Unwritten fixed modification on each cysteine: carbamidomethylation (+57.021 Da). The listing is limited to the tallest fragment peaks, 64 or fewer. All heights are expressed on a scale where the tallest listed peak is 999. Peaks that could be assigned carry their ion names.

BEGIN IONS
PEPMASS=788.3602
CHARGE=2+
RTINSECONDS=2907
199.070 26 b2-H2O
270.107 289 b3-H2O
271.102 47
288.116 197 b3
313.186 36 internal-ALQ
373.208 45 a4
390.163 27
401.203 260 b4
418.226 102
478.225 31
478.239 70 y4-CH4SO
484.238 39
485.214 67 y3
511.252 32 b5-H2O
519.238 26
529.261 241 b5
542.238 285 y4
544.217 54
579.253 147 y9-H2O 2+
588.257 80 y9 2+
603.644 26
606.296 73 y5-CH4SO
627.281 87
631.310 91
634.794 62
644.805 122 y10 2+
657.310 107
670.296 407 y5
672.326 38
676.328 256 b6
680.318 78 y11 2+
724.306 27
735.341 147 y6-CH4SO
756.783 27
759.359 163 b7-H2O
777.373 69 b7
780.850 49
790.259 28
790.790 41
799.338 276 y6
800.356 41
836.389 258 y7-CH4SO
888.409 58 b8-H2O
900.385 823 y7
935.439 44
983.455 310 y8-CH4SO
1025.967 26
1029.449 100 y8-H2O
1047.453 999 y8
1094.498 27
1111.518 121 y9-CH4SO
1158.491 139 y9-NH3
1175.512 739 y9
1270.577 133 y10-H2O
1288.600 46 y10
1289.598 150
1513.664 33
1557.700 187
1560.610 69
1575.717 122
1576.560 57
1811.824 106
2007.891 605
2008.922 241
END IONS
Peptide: DTALQFTEQGYM[Oxidation]R, probability 99%
Mods: oxidation on M12; Elemental formula: C67H102N18O24S; Monoisotopic mass: 1574.7035 Da; Precursor mass error: +1.5 ppm; Cleavages seen: 9 of 12; Observed mass: 1574.706 Da

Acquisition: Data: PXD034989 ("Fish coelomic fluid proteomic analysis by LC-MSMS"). Protease used: trypsin. Measured on timsTOF Pro.